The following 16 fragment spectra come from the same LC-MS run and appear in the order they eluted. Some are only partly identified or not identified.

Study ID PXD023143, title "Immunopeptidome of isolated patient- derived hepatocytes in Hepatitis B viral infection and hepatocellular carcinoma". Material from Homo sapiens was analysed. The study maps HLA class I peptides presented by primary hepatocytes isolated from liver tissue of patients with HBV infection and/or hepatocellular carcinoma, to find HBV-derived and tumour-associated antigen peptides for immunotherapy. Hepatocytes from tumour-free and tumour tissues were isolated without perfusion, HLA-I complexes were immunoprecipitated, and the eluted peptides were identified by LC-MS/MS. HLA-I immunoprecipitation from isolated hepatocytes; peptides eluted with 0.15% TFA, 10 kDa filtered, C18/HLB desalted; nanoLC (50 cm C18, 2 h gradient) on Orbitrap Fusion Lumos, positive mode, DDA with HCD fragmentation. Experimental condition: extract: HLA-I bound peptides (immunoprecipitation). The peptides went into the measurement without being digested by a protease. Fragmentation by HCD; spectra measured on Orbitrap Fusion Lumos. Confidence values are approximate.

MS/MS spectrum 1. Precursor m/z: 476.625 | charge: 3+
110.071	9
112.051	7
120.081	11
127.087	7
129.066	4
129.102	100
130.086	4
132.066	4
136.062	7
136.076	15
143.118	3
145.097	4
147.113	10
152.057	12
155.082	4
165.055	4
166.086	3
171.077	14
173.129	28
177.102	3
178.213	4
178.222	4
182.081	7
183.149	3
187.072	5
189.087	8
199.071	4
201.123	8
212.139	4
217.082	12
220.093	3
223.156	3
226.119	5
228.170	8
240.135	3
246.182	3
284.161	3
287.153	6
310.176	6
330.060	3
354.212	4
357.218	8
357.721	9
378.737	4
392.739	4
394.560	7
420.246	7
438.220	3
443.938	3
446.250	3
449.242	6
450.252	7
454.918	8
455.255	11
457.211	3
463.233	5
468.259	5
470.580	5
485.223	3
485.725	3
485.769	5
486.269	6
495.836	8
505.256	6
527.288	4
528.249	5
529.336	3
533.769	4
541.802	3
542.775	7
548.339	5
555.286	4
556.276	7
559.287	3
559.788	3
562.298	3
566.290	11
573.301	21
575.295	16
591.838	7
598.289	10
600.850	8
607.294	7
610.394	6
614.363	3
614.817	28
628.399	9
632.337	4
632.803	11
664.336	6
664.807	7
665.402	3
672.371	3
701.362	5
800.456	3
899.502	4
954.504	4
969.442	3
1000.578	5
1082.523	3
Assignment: VKTVTVKVPQKNS (0.90)
Mods: none
Intensity explained: 13%
Matched peaks:
- 166.086: y3-NH3^2+
- 220.093: y2
- 228.170: b2
- 287.153: y5^2+
- 529.336: b5
- 555.286: y5-H2O
- 556.276: y5-NH3
- 573.301: y5
- 591.838: y11-H2O^2+
- 600.850: y11^2+
- 610.394: b6-H2O
- 628.399: b6
- 672.371: y6
- 800.456: y7
- 1000.578: y9

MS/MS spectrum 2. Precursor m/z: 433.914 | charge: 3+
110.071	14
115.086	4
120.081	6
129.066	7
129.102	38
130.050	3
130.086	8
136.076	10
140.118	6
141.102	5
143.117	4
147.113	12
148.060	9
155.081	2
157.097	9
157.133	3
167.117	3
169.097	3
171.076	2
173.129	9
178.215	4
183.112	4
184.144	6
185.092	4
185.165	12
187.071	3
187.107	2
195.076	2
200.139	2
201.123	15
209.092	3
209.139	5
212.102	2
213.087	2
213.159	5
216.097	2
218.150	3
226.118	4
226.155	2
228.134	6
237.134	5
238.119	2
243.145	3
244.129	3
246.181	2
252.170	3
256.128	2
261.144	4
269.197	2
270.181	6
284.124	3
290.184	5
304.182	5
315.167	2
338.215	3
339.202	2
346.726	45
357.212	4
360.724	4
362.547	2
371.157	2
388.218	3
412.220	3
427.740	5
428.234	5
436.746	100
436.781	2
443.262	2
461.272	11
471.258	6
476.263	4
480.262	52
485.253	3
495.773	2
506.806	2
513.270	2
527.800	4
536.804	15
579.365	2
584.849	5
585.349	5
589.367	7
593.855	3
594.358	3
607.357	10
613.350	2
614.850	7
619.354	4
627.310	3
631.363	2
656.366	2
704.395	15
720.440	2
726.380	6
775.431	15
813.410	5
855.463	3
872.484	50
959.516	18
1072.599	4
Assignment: NILSPVQDGTKK (0.90)
Mods: none
Intensity explained: 52%
Matched peaks:
- 129.102: y1-H2O
- 130.086: y1-NH3
- 147.113: y1
- 157.097: internal-SP-CO
- 173.129: internal-LS-CO
- 183.112: internal-LS-H2O
- 185.092: internal-SP
- 200.139: a2
- 201.123: internal-LS
- 228.134: b2
- 388.218: y7^2+
- 412.220: internal-SPVQ
- 427.740: y8-H2O^2+
- 428.234: prec-NH3^3+
- 436.746: y8^2+
- 471.258: y9-H2O^2+
- 480.262: y9^2+
- 527.800: y10-H2O^2+
- 536.804: y10^2+
- 775.431: y7
- 855.463: y8-NH3
- 872.484: y8
- 959.516: y9
- 1072.599: y10

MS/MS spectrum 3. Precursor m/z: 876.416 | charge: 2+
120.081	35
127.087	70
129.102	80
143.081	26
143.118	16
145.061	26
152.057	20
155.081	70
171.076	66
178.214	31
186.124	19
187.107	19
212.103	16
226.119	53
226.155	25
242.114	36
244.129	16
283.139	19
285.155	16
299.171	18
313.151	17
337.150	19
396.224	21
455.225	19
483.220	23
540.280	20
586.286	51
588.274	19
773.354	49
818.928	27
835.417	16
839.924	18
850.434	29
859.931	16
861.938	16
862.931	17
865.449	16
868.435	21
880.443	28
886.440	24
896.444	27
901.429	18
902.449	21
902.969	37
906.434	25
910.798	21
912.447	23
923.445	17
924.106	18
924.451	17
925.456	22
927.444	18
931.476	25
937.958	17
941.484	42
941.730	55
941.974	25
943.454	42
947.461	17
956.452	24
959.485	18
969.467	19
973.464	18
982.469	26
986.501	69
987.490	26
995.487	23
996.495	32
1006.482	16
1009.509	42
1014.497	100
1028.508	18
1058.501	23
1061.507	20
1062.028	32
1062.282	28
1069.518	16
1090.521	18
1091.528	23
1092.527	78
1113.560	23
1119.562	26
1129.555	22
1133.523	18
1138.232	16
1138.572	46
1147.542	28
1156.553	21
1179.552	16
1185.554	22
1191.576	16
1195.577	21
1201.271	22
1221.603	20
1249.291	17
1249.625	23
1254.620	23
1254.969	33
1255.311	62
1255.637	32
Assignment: unidentified

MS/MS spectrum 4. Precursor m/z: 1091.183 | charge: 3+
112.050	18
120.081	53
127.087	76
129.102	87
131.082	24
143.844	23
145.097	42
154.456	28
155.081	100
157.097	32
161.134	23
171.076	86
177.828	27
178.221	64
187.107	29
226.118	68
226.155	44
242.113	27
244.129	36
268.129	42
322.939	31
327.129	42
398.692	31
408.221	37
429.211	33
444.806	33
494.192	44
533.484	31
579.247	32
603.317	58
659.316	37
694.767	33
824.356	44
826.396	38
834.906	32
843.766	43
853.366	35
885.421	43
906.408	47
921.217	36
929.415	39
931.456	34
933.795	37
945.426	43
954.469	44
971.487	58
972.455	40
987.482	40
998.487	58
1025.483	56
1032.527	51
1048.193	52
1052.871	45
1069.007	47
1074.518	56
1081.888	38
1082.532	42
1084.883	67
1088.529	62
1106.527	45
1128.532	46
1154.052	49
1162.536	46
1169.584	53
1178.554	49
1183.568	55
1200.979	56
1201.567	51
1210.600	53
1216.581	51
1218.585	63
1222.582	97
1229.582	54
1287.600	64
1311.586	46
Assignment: not identified

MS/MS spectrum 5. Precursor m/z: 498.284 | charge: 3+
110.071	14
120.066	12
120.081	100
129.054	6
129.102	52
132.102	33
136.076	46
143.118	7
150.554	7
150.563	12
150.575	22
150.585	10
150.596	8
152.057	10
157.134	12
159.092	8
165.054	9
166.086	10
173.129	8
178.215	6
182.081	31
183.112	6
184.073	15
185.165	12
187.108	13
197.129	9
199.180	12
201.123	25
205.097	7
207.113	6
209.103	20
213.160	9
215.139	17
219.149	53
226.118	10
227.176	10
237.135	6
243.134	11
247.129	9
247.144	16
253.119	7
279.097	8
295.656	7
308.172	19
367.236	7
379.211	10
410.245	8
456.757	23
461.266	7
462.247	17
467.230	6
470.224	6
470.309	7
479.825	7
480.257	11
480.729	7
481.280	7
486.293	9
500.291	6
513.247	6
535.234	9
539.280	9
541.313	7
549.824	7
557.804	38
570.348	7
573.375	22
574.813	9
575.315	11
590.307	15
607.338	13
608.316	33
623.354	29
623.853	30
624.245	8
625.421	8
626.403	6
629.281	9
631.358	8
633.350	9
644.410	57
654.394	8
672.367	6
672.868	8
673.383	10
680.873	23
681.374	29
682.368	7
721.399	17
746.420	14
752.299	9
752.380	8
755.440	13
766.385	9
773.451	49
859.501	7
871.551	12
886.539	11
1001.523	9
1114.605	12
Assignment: no confident match

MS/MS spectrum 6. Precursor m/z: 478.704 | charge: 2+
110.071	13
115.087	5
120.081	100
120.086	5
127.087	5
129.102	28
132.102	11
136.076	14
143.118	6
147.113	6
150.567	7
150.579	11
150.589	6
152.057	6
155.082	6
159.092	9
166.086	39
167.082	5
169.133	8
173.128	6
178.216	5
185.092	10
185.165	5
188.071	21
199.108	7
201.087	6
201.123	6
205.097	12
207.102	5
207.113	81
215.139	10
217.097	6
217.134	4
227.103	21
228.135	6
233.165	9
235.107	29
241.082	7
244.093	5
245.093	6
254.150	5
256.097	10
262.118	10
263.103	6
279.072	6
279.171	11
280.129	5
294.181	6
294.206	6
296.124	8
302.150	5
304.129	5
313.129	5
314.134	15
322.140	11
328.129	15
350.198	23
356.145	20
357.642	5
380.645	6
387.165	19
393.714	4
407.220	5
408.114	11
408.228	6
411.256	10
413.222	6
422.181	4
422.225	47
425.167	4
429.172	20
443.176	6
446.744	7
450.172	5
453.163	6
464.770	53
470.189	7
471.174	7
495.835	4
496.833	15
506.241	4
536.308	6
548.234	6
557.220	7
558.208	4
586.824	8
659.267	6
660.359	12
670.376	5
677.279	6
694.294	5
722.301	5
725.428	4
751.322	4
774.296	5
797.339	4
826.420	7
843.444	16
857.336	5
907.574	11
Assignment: SFSPEENF (0.80)
Matched peaks:
- 120.081: immonium F
- 166.086: y1
- 207.113: a2
- 217.097: b2-H2O
- 235.107: b2
- 262.118: y2-H2O
- 263.103: y2-NH3
- 280.129: y2
- 296.124: internal-SPE-H2O
- 304.129: b3-H2O
- 314.134: internal-SPE
- 322.140: b3
- 356.145: internal-PEE
- 443.176: internal-SPEE
- 470.189: prec-NH3^2+
- 548.234: b5
- 659.267: b6-H2O
- 677.279: b6
- 722.301: y6
- 774.296: b7-NH3

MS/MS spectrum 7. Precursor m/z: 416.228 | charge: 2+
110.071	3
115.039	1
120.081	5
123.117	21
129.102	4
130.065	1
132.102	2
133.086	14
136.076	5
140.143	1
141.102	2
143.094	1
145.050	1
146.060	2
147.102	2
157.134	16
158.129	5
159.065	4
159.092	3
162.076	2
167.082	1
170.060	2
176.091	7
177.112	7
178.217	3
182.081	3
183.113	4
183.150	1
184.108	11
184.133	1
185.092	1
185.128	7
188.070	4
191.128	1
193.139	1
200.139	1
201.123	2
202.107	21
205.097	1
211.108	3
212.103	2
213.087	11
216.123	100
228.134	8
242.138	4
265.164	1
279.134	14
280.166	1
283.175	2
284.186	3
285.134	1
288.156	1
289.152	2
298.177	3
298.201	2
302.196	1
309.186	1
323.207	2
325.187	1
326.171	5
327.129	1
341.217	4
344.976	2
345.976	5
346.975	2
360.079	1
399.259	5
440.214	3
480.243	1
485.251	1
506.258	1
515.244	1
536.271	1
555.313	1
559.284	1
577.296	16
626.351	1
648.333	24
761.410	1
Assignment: no peptide assigned

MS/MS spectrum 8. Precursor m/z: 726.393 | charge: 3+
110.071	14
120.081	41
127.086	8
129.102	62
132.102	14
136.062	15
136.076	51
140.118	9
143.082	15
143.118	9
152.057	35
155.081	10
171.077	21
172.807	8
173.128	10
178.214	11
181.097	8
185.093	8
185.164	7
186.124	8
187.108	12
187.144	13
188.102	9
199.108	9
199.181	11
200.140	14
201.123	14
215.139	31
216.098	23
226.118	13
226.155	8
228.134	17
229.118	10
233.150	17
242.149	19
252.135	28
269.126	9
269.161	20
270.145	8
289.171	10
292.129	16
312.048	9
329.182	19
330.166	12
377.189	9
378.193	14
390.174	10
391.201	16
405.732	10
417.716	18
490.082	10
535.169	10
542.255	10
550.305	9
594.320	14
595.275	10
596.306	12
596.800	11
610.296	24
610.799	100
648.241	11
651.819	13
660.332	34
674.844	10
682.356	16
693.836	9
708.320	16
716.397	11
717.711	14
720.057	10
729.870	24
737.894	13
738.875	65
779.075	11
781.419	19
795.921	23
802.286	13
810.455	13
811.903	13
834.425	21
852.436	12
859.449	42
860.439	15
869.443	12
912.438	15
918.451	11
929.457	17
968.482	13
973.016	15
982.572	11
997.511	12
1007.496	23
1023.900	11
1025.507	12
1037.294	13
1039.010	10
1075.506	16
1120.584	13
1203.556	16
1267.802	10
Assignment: no reliable match

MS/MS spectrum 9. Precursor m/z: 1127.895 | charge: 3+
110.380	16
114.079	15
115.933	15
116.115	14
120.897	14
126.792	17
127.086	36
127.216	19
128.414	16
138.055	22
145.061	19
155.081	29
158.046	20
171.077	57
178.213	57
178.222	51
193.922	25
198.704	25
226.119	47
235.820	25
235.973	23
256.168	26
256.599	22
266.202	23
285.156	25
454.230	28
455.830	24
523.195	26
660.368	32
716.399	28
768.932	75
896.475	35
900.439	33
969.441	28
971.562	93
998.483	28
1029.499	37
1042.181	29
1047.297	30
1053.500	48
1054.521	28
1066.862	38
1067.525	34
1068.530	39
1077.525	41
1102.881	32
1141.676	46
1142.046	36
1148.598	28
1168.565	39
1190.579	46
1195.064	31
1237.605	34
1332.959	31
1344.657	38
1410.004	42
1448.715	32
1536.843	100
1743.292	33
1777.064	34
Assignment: unknown

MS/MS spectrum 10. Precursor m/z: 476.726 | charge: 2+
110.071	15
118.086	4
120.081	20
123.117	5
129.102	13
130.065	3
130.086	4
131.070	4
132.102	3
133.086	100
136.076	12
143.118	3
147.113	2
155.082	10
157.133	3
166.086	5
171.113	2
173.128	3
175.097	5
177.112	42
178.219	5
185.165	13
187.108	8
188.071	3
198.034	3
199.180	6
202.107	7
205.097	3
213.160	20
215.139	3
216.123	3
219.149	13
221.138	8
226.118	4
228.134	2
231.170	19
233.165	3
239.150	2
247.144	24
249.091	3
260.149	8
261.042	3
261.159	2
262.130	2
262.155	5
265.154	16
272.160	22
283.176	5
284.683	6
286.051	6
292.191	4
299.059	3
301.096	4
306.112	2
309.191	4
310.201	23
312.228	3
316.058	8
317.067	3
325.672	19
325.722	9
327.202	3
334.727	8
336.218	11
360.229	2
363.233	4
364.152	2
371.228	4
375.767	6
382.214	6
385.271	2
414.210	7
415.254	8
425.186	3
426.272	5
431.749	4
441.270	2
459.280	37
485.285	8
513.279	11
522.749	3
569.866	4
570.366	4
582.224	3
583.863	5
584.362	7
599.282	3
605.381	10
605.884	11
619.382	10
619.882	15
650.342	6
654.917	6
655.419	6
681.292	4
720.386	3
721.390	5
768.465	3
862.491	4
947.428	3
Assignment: TM(+15.99)GFEVPGV (0.45)
Matched peaks:
- 118.086: y1
- 120.081: immonium F
- 249.091: b2
- 272.160: y3
- 306.112: b3
- 371.228: y4
- 582.224: b5
- 681.292: b6

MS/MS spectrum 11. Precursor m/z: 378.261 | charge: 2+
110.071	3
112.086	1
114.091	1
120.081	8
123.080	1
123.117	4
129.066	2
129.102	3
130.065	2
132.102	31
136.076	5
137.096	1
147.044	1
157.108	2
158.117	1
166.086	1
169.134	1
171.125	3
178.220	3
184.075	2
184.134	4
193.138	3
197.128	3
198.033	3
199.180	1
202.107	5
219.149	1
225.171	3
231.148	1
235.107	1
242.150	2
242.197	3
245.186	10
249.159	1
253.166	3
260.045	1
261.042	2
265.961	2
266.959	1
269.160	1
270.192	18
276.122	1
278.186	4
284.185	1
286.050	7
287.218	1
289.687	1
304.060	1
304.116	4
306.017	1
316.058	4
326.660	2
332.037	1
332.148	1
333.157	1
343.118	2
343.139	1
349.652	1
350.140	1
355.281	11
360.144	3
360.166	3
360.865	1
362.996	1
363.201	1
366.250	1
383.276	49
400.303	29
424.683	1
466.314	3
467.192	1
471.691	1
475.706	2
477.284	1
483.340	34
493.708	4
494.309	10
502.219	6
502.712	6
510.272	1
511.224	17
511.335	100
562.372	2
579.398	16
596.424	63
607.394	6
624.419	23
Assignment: no confident match

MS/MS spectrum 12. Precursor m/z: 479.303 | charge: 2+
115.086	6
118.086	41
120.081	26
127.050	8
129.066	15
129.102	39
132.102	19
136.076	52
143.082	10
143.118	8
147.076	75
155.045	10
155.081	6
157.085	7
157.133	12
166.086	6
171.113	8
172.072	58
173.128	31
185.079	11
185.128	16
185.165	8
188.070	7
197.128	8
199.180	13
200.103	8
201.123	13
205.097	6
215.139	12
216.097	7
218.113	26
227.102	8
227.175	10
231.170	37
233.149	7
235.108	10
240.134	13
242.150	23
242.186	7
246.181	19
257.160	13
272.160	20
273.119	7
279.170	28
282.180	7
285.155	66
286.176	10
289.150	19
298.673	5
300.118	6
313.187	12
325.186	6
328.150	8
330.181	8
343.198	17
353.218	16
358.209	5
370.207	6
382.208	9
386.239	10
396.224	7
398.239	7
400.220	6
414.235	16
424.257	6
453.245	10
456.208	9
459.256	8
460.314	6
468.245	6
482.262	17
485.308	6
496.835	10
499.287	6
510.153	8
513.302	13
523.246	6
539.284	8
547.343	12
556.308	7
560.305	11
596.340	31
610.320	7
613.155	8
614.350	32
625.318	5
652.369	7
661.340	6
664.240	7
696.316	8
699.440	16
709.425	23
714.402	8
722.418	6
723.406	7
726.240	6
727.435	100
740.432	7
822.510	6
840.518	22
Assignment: IGSAALTILV (0.45); else KVGDITILV (0.40)
Matched peaks for the first candidate:
- 118.086: y1
- 143.118: a2
- 171.113: b2
- 216.097: internal-GSA
- 231.170: y2
- 240.134: b3-H2O
- 286.176: internal-ALT
- 343.198: internal-SAAL
- 382.208: b5-H2O
- 400.220: b5
- 485.308: a6
- 513.302: b6
- 596.340: b7-H2O
- 614.350: b7
- 699.440: a8
- 709.425: b8-H2O
- 727.435: b8
- 822.510: b9-H2O
- 840.518: b9

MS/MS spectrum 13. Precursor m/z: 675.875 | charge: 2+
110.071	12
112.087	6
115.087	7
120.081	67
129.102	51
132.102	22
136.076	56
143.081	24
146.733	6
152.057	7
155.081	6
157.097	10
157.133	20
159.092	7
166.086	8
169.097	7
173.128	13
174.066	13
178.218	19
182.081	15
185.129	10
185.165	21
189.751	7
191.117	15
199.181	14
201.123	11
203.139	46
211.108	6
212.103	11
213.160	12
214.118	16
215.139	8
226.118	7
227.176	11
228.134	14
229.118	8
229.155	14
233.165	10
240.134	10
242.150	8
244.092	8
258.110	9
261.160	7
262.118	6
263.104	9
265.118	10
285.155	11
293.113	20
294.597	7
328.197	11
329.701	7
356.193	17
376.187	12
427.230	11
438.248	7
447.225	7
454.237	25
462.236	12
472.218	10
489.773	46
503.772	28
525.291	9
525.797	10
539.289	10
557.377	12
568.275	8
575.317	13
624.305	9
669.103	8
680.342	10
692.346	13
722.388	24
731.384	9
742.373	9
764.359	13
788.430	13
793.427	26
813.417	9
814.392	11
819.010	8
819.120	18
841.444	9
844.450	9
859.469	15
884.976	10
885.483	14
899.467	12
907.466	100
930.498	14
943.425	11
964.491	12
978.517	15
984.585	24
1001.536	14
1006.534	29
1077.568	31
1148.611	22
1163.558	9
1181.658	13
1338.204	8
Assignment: FAKDFLAGGVAAAI (0.98)
Mods: none
Intensity explained: 35%
Matched peaks:
- 120.081: immonium F
- 132.102: y1
- 185.129: y2-H2O
- 191.117: a2
- 203.139: y2
- 214.118: internal-GGV
- 228.134: internal-GVA
- 242.150: internal-LAG
- 285.155: internal-AGGV
- 376.187: internal-DFL
- 447.225: internal-DFLA
- 454.237: b9^2+
- 462.236: b4
- 503.772: b10^2+
- 539.289: b11^2+
- 722.388: b6
- 793.427: b7
- 907.466: b9
- 1006.534: b10
- 1077.568: b11
- 1148.611: b12

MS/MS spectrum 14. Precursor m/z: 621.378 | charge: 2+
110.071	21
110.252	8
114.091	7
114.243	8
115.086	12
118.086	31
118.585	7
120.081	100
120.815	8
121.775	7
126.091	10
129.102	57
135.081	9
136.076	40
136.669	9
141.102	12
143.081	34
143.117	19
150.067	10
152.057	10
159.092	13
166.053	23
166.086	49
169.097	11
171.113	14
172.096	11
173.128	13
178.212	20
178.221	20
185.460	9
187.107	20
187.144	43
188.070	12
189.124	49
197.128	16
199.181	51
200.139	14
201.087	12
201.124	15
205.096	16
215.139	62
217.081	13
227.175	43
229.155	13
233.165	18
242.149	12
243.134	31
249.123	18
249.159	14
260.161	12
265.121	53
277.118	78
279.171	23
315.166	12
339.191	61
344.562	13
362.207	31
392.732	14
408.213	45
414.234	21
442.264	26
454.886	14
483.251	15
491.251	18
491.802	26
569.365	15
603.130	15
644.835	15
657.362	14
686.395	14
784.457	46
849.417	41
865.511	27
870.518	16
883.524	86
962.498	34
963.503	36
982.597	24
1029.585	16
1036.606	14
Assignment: LLGSVVSGAVVAAV (0.99)
Mods: none
Intensity explained: 21%
Matched peaks:
- 118.086: y1
- 171.113: y2-H2O
- 189.124: y2
- 199.181: a2
- 227.175: b2
- 242.149: y3-H2O
- 260.161: y3
- 569.365: b6
- 784.457: b9
- 865.511: b10-H2O
- 883.524: b10
- 982.597: b11

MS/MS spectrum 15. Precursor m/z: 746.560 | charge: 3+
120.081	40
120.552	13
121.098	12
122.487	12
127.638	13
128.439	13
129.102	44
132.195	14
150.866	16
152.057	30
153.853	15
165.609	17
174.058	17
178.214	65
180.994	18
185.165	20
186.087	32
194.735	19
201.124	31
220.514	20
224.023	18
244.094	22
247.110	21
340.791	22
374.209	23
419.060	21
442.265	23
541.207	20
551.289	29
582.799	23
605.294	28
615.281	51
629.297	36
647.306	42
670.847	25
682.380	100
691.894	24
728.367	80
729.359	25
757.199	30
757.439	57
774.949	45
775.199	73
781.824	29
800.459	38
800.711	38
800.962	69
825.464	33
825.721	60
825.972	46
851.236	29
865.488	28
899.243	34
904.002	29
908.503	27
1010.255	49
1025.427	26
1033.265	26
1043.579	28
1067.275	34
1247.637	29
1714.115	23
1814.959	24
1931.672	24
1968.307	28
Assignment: not identified

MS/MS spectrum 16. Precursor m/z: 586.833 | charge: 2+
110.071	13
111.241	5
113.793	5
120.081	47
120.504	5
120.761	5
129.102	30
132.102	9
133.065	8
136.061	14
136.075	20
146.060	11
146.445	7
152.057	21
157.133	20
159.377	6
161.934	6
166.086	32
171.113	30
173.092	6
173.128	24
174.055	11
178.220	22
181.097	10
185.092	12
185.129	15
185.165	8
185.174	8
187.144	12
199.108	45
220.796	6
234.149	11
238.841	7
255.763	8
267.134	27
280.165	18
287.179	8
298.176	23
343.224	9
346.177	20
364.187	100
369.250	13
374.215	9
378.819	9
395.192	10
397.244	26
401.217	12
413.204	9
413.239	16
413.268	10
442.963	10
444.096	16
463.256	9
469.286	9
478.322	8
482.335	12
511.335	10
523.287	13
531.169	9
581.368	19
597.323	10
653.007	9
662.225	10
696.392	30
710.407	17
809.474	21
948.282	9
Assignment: LALDPSLVPTF (0.98)
Mods: none
Intensity explained: 39%
Matched peaks:
- 120.081: immonium F
- 157.133: a2
- 166.086: y1
- 185.129: b2
- 267.134: y2
- 280.165: internal-PSL-H2O
- 298.176: internal-PSL
- 346.177: y3-H2O
- 364.187: y3
- 397.244: internal-PSLV
- 413.204: internal-LDPS
- 413.239: b4
- 463.256: y4
- 597.323: b6
- 710.407: b7
- 809.474: b8